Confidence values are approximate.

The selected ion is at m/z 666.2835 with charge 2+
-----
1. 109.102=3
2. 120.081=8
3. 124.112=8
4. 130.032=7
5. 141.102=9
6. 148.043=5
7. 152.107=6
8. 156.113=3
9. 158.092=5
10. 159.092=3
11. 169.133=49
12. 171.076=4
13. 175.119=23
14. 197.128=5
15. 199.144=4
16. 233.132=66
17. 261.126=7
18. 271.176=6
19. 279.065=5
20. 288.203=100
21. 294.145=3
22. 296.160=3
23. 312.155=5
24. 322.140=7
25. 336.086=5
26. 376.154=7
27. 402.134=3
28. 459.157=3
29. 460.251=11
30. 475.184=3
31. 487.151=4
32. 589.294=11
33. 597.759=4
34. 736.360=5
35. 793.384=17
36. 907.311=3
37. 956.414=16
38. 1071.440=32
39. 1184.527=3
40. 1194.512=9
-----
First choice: M[Oxidation]IDM[Dioxidation]GFEGDIR, 0.90
PTMs: oxidation on M1 and dioxidation on M4; Molecular formula: C54H86N14O21S2; Calculated mass: 1330.5533 Da; Mass error: -0.7 ppm; Species: Homo sapiens; Residues whose order the peaks leave open: G8-D9
Marked peaks:
mz,ion
288.203,y2
233.132,a2
1071.440,y9
175.119,y1
793.384,y7
956.414,y8
589.294,y5
460.251,y4
120.081,imm(F)
261.126,b2
376.154,b3
271.176,y2-NH3
312.155,b3-CH4SO
736.360,y6
197.128,b2-CH4SO
158.092,y1-NH3
279.065,internal DM[Dioxidation]
336.086,internal DM[Dioxidation]G
475.184,b4-CH4SO
1184.527,y10

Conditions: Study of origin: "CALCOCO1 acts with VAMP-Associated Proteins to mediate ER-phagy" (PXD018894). Sample from Homo sapiens. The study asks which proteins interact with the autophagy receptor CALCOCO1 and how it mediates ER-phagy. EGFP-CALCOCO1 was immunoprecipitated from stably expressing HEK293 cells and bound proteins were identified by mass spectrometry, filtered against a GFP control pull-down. Sample conditions: strain: Flp-In T-REx HEK293; material: cell lysate; genotype: stable expression of EGFP-CALCOCO1; treatment: bait: EGFP-CALCOCO1; extract: GFP immunoprecipitate. Digested with trypsin. Instrument: Q Exactive, HCD.